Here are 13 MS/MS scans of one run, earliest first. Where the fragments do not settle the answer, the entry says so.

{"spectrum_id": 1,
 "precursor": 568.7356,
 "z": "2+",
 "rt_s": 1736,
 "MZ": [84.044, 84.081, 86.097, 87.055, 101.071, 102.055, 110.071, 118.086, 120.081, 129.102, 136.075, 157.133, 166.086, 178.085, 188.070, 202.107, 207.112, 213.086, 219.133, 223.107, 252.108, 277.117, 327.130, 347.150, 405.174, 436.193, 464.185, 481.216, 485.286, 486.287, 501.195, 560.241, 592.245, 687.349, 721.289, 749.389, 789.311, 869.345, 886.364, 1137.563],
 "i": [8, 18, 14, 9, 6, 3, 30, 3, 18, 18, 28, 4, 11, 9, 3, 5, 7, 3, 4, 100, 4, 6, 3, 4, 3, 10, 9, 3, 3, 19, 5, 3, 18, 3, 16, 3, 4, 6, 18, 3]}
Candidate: SYPDNHQEF (prob. 99%)
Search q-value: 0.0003; Taxon: Homo sapiens; Observed mass: 1135.457 Da
Peak annotations:
223.107	a2
110.071	imm H
136.075	imm Y
886.364	y7
120.081	imm F
592.245	PDNHQ internal
721.289	PDNHQE internal
166.086	y1
87.055	imm N
464.185	PDNH internal
84.044	imm E-H2O
869.345	y7-NH3
101.071	imm Q
277.117	y2-H2O
252.108	NH internal
789.311	y6
102.055	imm E
213.086	PD internal
560.241	y4
405.174	y3-H2O
327.130	PDN internal

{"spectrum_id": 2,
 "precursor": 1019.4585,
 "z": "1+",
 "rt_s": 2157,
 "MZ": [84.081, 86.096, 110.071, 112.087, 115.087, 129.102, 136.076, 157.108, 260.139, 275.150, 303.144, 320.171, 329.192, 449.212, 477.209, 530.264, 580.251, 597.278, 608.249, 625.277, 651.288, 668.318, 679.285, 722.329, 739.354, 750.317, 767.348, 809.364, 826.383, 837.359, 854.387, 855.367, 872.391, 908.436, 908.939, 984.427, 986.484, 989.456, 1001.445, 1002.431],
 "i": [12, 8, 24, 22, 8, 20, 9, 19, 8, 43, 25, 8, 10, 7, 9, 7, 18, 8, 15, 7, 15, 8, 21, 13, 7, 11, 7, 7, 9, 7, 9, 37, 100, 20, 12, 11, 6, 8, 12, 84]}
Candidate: RYSSMAASF (prob. 99%)
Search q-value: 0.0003; Taxon: Homo sapiens; Observed mass: 1018.451 Da
Peak annotations:
1002.431	p-NH3
112.087	imm R-NH3
679.285	b6-NH3
608.249	b5-NH3
1001.445	p-H2O
750.317	b7-NH3
826.383	a8
477.209	b4-NH3
854.387	b8
136.076	imm Y
320.171	b2
597.278	a5
837.359	b8-NH3
625.277	b5
767.348	b7
739.354	a7

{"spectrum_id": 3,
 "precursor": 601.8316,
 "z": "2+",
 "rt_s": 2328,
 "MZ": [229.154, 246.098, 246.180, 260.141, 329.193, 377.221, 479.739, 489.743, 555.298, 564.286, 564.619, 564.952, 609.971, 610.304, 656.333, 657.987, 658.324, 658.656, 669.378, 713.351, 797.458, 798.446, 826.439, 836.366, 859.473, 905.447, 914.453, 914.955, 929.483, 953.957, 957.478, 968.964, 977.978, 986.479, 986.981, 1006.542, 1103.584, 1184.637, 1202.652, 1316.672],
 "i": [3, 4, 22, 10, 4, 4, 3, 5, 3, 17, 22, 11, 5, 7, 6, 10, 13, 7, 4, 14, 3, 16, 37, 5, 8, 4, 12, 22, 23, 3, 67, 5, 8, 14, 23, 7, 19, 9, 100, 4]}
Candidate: RLGEAEGLMKV (prob. 90%)
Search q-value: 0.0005; Taxon: Homo sapiens; Observed mass: 1201.649 Da
Peak annotations:
1202.652	p
957.478	b9
826.439	b8
929.483	a9
246.180	y2
798.446	a8
713.351	b7
656.333	b6
377.221	y3
229.154	y2-NH3

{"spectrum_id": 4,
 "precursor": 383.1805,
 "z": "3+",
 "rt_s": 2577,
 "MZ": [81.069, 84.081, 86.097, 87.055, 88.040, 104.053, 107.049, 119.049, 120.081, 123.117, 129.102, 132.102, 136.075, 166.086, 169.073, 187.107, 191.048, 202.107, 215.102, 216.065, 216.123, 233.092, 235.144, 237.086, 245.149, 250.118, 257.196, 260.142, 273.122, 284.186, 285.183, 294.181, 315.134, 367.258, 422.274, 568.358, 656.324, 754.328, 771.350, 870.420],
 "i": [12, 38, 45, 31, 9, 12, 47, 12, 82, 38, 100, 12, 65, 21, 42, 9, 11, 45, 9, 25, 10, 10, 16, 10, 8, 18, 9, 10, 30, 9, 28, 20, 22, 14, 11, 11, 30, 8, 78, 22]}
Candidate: NYVDCMKKF (prob. 99%)
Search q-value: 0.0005; Taxon: Homo sapiens; Observed mass: 1146.520 Da
Peak annotations:
120.081	imm F
771.350	y6
136.075	imm Y
84.081	imm K-NH3
87.055	a1
656.324	y5
870.420	y7
166.086	y1
294.181	y2
250.118	a2
104.053	imm M
422.274	y3
88.040	imm D
754.328	y6-NH3

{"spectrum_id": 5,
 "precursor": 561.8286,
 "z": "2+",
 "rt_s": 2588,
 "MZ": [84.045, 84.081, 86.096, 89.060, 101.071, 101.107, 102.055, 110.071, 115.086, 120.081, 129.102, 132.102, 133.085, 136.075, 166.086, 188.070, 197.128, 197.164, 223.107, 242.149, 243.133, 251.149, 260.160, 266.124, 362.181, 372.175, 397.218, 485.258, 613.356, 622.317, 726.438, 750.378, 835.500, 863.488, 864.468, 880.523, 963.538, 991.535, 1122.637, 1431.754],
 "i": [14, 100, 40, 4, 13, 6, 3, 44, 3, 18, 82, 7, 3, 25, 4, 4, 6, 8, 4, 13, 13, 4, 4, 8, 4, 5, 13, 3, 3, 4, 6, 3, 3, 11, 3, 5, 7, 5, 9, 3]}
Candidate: KLEEIIHQI (prob. 95%)
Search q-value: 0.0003; Taxon: Homo sapiens; Observed mass: 1121.643 Da
Peak annotations:
84.081	imm K-NH3
110.071	imm H
86.096	imm L/I
84.045	imm E-H2O
101.071	imm Q
243.133	y2-NH3
242.149	y2-H2O
397.218	y3
863.488	b7
132.102	y1
726.438	b6
101.107	a1
372.175	LEE internal
260.160	y2
485.258	LEEI internal
835.500	a7
613.356	b5
102.055	imm E

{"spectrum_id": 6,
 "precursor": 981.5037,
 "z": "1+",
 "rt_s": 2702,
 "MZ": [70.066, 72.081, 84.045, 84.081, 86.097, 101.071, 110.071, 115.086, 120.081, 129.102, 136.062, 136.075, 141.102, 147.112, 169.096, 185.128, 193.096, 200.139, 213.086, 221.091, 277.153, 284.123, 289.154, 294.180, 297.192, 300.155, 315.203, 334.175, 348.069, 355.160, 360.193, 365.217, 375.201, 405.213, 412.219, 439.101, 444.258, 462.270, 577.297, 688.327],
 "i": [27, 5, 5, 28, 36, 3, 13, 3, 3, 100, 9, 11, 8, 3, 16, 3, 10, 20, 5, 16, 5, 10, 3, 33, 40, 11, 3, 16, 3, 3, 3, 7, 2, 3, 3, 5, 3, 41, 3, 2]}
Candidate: GYLADPAKF (prob. 99%)
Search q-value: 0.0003; Taxon: Homo sapiens; Observed mass: 980.496 Da
Peak annotations:
462.270	y4
297.192	PAK internal
86.097	imm L/I
294.180	y2
84.081	imm K-NH3
70.066	imm P
334.175	b3
221.091	b2
136.075	imm Y
300.155	LAD internal
193.096	a2
284.123	ADP internal
365.217	y3
412.219	DPAK internal
120.081	imm F
355.160	ADPA internal
444.258	y4-H2O
405.213	b4
577.297	y5
688.327	b7

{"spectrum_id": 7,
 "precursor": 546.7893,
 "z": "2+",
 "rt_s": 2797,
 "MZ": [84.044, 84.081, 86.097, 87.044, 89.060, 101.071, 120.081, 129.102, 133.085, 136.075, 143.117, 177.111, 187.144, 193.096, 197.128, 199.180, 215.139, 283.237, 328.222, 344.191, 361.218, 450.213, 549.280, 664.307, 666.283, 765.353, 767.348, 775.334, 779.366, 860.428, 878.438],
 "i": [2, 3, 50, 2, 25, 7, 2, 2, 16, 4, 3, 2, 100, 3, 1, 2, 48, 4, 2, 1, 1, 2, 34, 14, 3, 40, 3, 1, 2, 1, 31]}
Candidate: TLITDGMRSV (prob. 99%)
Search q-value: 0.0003; Taxon: Homo sapiens; Observed mass: 1091.564 Da
Peak annotations:
187.144	a2
86.097	imm L/I
215.139	b2
765.353	y7
549.280	y5
878.438	y8
664.307	y6
328.222	b3
344.191	y3-NH3
860.428	y8-H2O
197.128	b2-H2O
361.218	y3

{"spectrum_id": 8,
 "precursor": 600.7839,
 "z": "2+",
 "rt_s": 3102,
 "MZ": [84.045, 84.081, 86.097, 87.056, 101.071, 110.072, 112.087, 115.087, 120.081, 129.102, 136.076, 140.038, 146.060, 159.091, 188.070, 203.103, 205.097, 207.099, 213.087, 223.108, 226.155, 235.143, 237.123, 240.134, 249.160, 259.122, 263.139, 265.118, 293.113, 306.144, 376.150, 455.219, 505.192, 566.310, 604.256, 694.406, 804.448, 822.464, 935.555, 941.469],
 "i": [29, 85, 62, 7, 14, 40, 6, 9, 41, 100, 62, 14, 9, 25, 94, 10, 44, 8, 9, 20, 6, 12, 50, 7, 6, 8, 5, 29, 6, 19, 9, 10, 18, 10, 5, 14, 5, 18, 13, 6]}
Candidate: KYPDYEVTW (prob. 90%)
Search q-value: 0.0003; Taxon: Homo sapiens; Observed mass: 1199.553 Da
Peak annotations:
84.081	imm K-NH3
136.076	imm Y
205.097	y1
84.045	imm E-H2O
159.091	imm W
306.144	y2
Probably co-isolated: TYIQKIFRM [z=2] - b2 265.118, y4 566.310, y5 694.406, y6 822.464, y7 935.555

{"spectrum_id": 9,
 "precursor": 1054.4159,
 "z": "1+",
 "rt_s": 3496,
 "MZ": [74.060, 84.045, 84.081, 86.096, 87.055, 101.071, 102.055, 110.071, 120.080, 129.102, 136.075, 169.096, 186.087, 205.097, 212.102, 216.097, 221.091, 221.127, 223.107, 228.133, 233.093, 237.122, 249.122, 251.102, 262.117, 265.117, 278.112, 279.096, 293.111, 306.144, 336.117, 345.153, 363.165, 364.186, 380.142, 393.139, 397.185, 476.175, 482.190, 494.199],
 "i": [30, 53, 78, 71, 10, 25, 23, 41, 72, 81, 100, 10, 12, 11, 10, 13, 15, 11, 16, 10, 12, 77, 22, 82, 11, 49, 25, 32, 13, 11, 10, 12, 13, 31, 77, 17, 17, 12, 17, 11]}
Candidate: TYDYGGFTM (prob. 50%)
Observed mass: 1053.409 Da
Peak annotations:
136.075	imm Y
251.102	y2
237.122	a2
380.142	b3
120.080	imm F
265.117	b2
279.096	YD internal
74.060	a1
278.112	YGG internal
249.122	FT internal
393.139	DYGG internal
221.091	YG internal
363.165	GGFT internal
205.097	GF internal
494.199	y5-H2O
262.117	GGF internal
306.144	GFT internal
221.127	FT-CO internal
336.117	DYG internal

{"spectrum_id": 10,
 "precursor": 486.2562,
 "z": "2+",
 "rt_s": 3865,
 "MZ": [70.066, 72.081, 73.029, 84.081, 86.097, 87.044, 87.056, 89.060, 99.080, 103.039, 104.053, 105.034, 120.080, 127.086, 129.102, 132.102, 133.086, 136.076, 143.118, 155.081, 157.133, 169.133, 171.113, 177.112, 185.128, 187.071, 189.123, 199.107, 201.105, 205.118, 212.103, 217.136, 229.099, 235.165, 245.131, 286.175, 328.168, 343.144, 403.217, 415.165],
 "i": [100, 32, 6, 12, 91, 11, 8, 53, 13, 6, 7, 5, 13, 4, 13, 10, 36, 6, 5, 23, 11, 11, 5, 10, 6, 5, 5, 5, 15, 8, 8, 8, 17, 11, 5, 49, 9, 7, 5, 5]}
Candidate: LMNPMVPGL (prob. 90%)
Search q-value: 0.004; Taxon: Homo sapiens; Observed mass: 970.498 Da
Peak annotations:
70.066	imm P
86.097	imm L/I
286.175	y3
72.081	imm V
155.081	PG internal
229.099	PM internal
201.105	PM-CO internal
132.102	y1
328.168	PMV internal
87.056	imm N
212.103	NP internal
217.136	a2
343.144	MNP internal
104.053	imm M
245.131	b2
171.113	y2-H2O
189.123	y2
127.086	PG-CO internal

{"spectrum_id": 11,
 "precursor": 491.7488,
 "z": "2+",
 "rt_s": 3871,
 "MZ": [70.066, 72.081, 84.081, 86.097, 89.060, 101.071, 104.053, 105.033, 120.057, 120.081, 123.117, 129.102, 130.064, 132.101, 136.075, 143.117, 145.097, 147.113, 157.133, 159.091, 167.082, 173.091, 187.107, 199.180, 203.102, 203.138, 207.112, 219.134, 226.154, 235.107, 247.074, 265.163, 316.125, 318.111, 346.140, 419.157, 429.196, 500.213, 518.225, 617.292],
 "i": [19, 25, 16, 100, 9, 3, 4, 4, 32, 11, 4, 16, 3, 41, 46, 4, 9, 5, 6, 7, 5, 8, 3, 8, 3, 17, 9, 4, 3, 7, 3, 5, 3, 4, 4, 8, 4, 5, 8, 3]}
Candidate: TAMDVVYAL (prob. 95%)
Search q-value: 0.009; Taxon: Homo sapiens; Observed mass: 981.483 Da
Peak annotations:
86.097	imm L/I
136.075	imm Y
132.101	y1
72.081	imm V
203.138	y2
145.097	a2
207.112	YA-CO internal
173.091	b2
419.157	b4
518.225	b5
235.107	YA internal
500.213	b5-H2O
318.111	AMD internal
346.140	MDV internal
104.053	imm M
617.292	b6
247.074	MD internal

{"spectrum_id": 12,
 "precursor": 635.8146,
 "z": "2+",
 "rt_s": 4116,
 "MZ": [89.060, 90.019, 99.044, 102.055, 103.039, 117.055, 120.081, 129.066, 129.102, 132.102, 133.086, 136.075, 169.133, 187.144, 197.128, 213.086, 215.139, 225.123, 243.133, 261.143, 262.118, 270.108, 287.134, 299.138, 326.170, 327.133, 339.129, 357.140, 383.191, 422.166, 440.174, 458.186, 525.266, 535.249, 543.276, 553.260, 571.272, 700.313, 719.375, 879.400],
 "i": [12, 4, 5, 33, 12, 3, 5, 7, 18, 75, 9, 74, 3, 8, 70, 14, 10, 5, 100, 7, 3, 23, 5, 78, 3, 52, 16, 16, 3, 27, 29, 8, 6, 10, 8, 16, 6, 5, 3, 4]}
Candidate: YYLPDGSTIEI (prob. 50%)
Observed mass: 1269.615 Da
Peak annotations:
243.133	y2-H2O
299.138	a2
132.102	y1
136.075	imm Y
197.128	TI-H2O internal
327.133	b2
102.055	imm E
270.108	PDG internal
357.140	PDGS internal
213.086	PD internal
215.139	TI internal
458.186	PDGST internal
187.144	TI-CO internal
261.143	y2
571.272	PDGSTI internal
879.400	b8-H2O
383.191	LPDG internal
326.170	LPD internal

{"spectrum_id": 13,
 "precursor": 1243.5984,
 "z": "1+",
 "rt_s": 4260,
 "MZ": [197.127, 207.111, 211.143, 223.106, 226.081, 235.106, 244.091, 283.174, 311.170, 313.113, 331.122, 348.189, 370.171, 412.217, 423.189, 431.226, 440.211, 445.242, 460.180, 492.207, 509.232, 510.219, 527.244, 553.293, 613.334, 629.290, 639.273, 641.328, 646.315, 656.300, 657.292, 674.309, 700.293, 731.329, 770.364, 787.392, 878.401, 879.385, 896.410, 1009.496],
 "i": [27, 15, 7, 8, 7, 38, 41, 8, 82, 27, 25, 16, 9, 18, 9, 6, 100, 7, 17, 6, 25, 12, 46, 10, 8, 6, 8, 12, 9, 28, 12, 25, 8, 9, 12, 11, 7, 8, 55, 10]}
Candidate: AYLPVNESFGF (prob. 99%)
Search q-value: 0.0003; Taxon: Homo sapiens; Observed mass: 1242.591 Da
Peak annotations:
440.211	PVNE internal
311.170	PVN internal
896.410	y8
527.244	PVNES internal
235.106	b2
313.113	NES-H2O internal
331.122	NES internal
674.309	PVNESF internal
348.189	b3
207.111	a2
641.328	b6-NH3
770.364	b7-NH3
787.392	b7
1009.496	y9
370.171	y3
879.385	y8-NH3
700.293	y6
223.106	y2
445.242	b4
878.401	y8-H2O

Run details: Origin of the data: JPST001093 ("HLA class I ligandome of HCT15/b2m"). The sample comes from Homo sapiens. Immunopeptidomics study profiling the HLA class I ligandome (peptides presented by HLA class I) of the colorectal cancer cell line HCT15 carrying beta-2-microglobulin (HCT15/b2m). HLA class I complexes were immunoprecipitated with the W6/32 antibody and the eluted peptides analysed by LC-MS/MS; a single run is deposited. The analysis was done without digesting the sample with a protease. Measured on Q Exactive.